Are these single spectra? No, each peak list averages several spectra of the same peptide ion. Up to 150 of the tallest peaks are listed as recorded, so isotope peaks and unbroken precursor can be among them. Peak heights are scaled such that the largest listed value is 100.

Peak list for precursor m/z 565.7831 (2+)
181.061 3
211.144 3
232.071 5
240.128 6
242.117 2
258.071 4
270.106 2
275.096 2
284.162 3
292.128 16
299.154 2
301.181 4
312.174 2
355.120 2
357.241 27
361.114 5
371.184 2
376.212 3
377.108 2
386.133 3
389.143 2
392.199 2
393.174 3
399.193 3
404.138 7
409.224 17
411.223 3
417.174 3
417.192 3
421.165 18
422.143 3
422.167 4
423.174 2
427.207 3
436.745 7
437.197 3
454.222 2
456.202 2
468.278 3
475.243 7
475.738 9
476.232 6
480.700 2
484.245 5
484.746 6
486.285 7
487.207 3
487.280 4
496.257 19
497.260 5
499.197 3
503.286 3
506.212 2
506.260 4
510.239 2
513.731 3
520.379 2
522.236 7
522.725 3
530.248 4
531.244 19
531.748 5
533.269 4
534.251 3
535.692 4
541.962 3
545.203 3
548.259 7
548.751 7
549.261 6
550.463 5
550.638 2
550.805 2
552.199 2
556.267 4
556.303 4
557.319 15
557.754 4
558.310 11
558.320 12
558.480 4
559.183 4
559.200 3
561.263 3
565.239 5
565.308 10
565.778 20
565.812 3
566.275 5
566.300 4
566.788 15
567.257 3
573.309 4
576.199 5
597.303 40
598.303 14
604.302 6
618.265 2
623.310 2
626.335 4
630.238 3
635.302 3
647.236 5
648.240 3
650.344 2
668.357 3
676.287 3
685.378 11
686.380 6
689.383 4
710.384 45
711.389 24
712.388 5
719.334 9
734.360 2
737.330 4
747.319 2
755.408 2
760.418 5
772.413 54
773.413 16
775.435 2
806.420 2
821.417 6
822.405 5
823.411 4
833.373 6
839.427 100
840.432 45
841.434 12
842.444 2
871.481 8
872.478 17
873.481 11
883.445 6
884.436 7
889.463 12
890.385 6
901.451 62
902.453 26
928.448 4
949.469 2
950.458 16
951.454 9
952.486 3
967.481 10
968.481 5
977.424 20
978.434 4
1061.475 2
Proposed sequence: YQELTSPHR
How sure: 99%
PTMs: none; Monoisotopic mass: 1129.5516 Da; Bonds covered: 7 of 8
Matched peaks: 275.096 is b2-NH3 | 292.128 is b2 | 299.154 is y5++ | 312.174 is y2 | 371.184 is internal QEL | 392.199 is y3-NH3 | 393.174 is a3 | 404.138 is b3-NH3 | 409.224 is y3 | 421.165 is b3 | 422.167 is b3 M+1 | 423.174 is b3 M+2 | 475.243 is y8-H2O++ | 475.738 is y8-NH3++ | 476.232 is y8-NH3++ M+1 | 484.245 is y8++ | 484.746 is y8++ M+1 | 496.257 is y4 | 497.260 is y4 M+1 | 506.260 is a4 | 534.251 is b4 | 565.778 is prec++ | 566.275 is prec++ M+1 | 597.303 is y5 | 598.303 is y5 M+1 | 618.265 is b5-NH3 | 635.302 is b5 | 710.384 is y6 | 711.389 is y6 M+1 | 712.388 is y6 M+2 | 821.417 is y7-H2O | 822.405 is y7-NH3 | 823.411 is y7-NH3 M+1 | 839.427 is y7 | 840.432 is y7 M+1 | 841.434 is y7 M+2 | 842.444 is y7 M+3 | 949.469 is y8-H2O | 950.458 is y8-NH3 | 951.454 is y8-NH3 M+1 | 967.481 is y8 | 968.481 is y8 M+1

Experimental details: The sample was obtained from Zea mays. Peptides were fragmented with CID.